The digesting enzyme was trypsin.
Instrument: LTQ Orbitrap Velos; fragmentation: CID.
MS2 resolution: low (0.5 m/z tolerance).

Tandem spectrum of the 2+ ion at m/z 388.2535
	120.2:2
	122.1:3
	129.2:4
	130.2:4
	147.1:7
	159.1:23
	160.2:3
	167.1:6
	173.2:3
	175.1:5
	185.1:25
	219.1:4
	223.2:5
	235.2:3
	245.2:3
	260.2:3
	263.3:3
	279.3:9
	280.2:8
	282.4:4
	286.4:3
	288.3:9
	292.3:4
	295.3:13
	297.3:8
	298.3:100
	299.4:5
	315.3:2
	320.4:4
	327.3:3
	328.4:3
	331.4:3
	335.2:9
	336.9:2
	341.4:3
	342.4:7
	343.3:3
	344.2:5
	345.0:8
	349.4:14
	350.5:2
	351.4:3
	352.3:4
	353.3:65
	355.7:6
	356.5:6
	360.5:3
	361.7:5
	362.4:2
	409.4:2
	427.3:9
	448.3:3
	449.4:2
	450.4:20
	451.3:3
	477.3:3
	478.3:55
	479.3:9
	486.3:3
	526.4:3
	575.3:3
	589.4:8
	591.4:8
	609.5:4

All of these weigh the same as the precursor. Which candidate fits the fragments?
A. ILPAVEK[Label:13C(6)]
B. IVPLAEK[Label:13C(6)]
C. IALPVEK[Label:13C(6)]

Answer C: IALPVEK[Label:13C(6)]. Matching b and y ions: 2 for A, 3 for B and 6 for C.

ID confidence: 85%
Fragment assignments:
b2-H2O	167.1
b2	185.1
b3	298.3
y4	478.3
y4 iso1	479.3
y5	591.4